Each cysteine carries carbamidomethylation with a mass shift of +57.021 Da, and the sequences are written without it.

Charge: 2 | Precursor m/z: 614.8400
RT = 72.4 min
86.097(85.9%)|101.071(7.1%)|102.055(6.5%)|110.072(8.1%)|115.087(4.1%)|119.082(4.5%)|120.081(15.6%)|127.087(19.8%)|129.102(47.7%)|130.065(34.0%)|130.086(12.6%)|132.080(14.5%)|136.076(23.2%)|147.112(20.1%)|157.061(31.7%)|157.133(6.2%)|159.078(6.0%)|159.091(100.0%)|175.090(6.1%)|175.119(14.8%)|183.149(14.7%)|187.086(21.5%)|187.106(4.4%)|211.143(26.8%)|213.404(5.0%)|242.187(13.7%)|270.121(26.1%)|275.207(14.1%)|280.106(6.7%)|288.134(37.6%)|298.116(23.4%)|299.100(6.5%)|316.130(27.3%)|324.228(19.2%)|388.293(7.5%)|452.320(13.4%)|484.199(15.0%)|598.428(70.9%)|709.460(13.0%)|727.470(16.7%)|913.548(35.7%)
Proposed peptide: EWWEPLLKK
Assignment confidence: firm, 99%
Not ruled out: none
Chemical formula: C61H89N13O14 | Monoisotopic mass: 1227.6652 Da | Explained intensity: 70% | Backbone bonds with an ion: 6 of 8 | Stretches of unproven order: E1-W2, P5-L6
Interpreted peaks:
ion	m/z
immonium L/I	86.097
a1+	102.055
y1-H2O+	129.102
y1-NH3+	130.086
y1+	147.112
immonium W	159.091
int PL-CO	183.149
int PL	211.143
int LK	242.187
y2+	275.207
a2+	288.134
b2-H2O+	298.116
b2+	316.130
int PLL	324.228
y3+	388.293
int PLLK	452.320
b3-H2O+	484.199
y5+	598.428
y6-H2O+	709.460
y6+	727.470
y7+	913.548

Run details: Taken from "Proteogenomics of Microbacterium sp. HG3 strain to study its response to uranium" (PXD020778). The sample was taken from Microbacterium sp. Conditions of this sample: strain: HG3. Digestion: trypsin. The instrument in this experiment was Q Exactive HF.